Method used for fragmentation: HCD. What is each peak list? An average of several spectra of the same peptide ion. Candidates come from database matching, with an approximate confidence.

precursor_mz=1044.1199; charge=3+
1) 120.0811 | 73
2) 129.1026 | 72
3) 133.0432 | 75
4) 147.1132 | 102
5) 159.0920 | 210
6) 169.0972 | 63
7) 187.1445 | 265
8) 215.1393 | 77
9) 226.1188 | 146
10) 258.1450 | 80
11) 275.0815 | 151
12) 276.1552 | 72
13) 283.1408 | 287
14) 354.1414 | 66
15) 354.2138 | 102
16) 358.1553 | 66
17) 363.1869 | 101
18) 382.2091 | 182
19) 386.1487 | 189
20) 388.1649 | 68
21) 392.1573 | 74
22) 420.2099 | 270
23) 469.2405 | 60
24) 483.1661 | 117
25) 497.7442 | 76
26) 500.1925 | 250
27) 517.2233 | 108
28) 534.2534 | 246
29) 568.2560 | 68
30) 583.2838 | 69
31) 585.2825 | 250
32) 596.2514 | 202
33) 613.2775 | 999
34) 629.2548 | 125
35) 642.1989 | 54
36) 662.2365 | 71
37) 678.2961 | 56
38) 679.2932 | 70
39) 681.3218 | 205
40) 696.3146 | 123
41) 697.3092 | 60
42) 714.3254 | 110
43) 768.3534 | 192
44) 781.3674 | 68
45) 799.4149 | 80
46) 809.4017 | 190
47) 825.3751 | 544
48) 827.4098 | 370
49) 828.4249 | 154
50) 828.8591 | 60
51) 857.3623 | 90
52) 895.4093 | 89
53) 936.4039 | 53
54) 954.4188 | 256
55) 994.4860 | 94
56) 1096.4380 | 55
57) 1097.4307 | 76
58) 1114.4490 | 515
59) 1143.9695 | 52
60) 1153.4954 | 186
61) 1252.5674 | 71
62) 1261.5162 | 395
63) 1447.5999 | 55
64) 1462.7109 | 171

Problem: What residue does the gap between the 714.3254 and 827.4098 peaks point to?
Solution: The match is leucine or isoleucine (L/I): gap 113.0844, residue mass 113.0841.

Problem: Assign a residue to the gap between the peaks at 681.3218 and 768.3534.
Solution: Gap: 87.0316 | Match: serine (S) | Residue mass: 87.0320

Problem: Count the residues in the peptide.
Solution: A total of 28 residues.

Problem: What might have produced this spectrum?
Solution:
- TLPGAC(cam)NIPANVSNC(cam)NWFC(cam)EGSFNGSEK (prob. 0.99)

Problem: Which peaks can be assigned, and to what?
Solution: 120.08 (imm. F); 129.10 (y1-H2O); 133.04 (imm. C(cam)); 147.11 (y1); 159.09 (imm. W); 169.10 (internal-PA); 187.14 (a2); 215.14 (b2); 226.12 (internal-PGA); 258.15 (y2-H2O); 275.08 (internal-C(cam)N); 276.16 (y2); 283.14 (internal-PAN); 363.19 (y3); 382.21 (internal-PANV); 386.15 (internal-PGAC(cam)); 388.16 (internal-C(cam)NI); 420.21 (y4); 469.24 (internal-PANVS); 500.19 (internal-PGAC(cam)N); 517.22 (y5-NH3); 534.25 (y5); 583.28 (internal-PANVSN); 613.28 (internal-PGAC(cam)NI); 681.32 (y6); 696.31 (b7-H2O); 697.31 (b7-H2O isotope); 714.33 (b7); 768.35 (y7); 799.41 (a8); 809.40 (b8-H2O); 825.38 (y8); 827.41 (b8); 828.42 (b8 isotope); 936.40 (y9-H2O); 954.42 (y9); 1096.44 (y10-H2O); 1097.43 (y10-NH3); 1114.45 (y10); 1143.97 (y20-NH3++); 1261.52 (y11); 1447.60 (y12)